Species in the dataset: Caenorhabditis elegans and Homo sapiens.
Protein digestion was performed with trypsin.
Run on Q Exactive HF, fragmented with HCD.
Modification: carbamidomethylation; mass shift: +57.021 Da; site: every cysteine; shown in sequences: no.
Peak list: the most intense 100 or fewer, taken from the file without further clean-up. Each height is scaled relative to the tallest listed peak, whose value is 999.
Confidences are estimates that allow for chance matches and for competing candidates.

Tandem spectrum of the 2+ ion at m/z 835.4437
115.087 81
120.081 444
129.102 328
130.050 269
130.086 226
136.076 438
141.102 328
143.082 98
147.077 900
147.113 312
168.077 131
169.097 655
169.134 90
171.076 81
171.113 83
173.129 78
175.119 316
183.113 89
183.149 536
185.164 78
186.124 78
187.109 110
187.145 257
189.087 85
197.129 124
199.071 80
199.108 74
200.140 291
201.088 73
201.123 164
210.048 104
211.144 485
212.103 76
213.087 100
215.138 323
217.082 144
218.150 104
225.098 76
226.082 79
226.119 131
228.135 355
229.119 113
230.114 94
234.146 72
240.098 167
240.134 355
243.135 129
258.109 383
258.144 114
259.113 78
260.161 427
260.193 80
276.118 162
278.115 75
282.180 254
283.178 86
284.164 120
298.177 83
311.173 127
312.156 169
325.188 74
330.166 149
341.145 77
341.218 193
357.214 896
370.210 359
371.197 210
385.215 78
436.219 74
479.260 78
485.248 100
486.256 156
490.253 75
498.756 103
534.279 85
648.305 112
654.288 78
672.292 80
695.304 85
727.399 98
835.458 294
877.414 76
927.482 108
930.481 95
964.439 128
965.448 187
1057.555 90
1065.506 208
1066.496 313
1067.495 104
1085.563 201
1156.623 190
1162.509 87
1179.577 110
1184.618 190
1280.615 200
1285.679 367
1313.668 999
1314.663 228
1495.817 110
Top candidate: DRITLQAESAVEPLQ
Match confidence: 98%
Monoisotopic mass: 1668.8683 Da
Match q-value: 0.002
Organism: Caenorhabditis elegans
Cleavage: one end was not made by the enzyme
Order not fixed by the main ion series: D1-I3, T4-Q6, A7-E8, S9-A10
Annotation: y1-NH3 130.050 | y1 147.077 | SAV-H2O internal 240.134 | y2-NH3 243.135 | SAV internal 258.144 | y2 260.161 | y3 357.214 | b3 385.215 | y4 486.256 | b9-H2O^2+ 498.756 | b10-H2O^2+ 534.279 | b6 727.399 | b8 927.482 | b10 1085.563 | b11 1184.618 | y12 1285.679 | b12 1313.668 | b12 isotope 1314.663